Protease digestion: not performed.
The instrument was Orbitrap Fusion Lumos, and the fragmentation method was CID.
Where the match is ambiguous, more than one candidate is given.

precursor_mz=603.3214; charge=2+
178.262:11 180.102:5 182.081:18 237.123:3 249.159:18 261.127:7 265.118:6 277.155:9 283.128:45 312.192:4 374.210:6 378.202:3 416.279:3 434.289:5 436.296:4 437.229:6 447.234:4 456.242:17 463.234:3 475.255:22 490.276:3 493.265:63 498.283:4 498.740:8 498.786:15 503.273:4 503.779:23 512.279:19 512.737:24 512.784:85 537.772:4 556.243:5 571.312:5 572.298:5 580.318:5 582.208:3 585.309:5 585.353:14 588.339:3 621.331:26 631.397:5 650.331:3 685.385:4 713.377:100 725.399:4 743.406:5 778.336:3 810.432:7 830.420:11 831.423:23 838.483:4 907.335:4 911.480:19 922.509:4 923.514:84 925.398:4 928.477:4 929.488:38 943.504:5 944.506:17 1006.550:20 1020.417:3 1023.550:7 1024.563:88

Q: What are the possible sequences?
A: YLWHIPLTY [confident, 99%]

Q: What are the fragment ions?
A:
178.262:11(?) 180.102:5(?) 182.081:18(y1) 237.123:3(?) 249.159:18(a2) 261.127:7(?) 265.118:6(y2-H2O) 277.155:9(b2) 283.128:45(y2) 312.192:4(internal PLT) 374.210:6(?) 378.202:3(y3-H2O) 416.279:3(?) 434.289:5(?) 436.296:4(?) 437.229:6(internal LWH) 447.234:4(?) 456.242:17(y7-H2O(2+)) 463.234:3(b3) 475.255:22(y4-H2O) 490.276:3(?) 493.265:63(y4) 498.283:4(?) 498.740:8(?) 498.786:15(?) 503.273:4(?) 503.779:23(b8-H2O(2+)) 512.279:19(?) 512.737:24(?) 512.784:85(b8(2+)) 537.772:4(?) 556.243:5(?) 571.312:5(?) 572.298:5(?) 580.318:5(?) 582.208:3(?) 585.309:5(?) 585.353:14(?) 588.339:3(y5-H2O) 621.331:26(?) 631.397:5(?) 650.331:3(?) 685.385:4(a5) 713.377:100(b5) 725.399:4(y6-H2O) 743.406:5(y6) 778.336:3(?) 810.432:7(b6) 830.420:11(?) 831.423:23(?) 838.483:4(?) 907.335:4(?) 911.480:19(y7-H2O) 922.509:4(?) 923.514:84(b7) 925.398:4(?) 928.477:4(?) 929.488:38(y7) 943.504:5(?) 944.506:17(?) 1006.550:20(b8-H2O) 1020.417:3(?) 1023.550:7(?) 1024.563:88(b8)

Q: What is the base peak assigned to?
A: Peak m/z 713.377 -> b5: the first 5 residues (YLWHI), charge 1+.

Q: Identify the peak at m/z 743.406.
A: Ion: y6. m/z: 743.406. Corresponds to the last 6 residues (HIPLTY), charge 1+.

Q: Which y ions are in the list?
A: y1, y2, y4, y6 and y7.

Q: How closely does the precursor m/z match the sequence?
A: Using the theoretical m/z of 603.3213, one obtains an error of +0.1 ppm.